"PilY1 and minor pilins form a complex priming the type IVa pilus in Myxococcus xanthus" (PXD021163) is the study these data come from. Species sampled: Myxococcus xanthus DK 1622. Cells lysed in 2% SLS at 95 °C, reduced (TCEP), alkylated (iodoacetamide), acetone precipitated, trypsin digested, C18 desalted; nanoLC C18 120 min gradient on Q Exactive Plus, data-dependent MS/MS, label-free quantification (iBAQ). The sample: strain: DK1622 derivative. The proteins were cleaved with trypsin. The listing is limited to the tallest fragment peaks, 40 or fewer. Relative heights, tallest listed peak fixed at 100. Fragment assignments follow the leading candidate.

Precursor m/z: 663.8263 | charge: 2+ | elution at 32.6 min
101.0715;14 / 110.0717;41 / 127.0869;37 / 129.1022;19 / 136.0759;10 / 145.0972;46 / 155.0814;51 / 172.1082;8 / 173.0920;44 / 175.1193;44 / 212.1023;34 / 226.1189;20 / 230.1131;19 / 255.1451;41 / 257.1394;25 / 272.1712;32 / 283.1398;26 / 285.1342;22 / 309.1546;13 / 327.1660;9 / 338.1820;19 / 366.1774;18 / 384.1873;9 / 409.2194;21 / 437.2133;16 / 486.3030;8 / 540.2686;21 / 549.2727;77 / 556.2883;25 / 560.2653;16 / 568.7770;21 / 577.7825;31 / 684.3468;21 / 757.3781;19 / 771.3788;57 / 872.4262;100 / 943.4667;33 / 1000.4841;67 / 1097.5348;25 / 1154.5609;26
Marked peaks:
- 101.0715: Q immonium
- 136.0759: Y immonium
- 145.0972: a2
- 155.0814: b2-H2O
- 173.0920: b2
- 175.1193: y1
- 212.1023: b3-H2O
- 226.1189: int. AGP
- 230.1131: b3
- 283.1398: int. AGPG
- 309.1546: b4-H2O
- 327.1660: b4
- 338.1820: y2
- 366.1774: b5-H2O
- 384.1873: b5
- 409.2194: y3
- 437.2133: b6-H2O
- 540.2686: y10-H2O++
- 549.2727: y10++
- 556.2883: y4
- 568.7770: y11-H2O++
- 577.7825: y11++
- 684.3468: y5
- 771.3788: y6
- 872.4262: y7
- 943.4667: y8
- 1000.4841: y9
- 1097.5348: y10
- 1154.5609: y11
Possible peptides:
* TAGPGATSQFAYR, 99%
Chemical formula: C58H87N17O19 | Mass error: +1.2 ppm | Bond coverage: 11 of 12 | From protein: Non-ribosomal peptide synthetase/polyketide synthase (MXAN_3779, Q1D5W2) | Species: Myxococcus xanthus | Order not shown by the fragments: T1-A2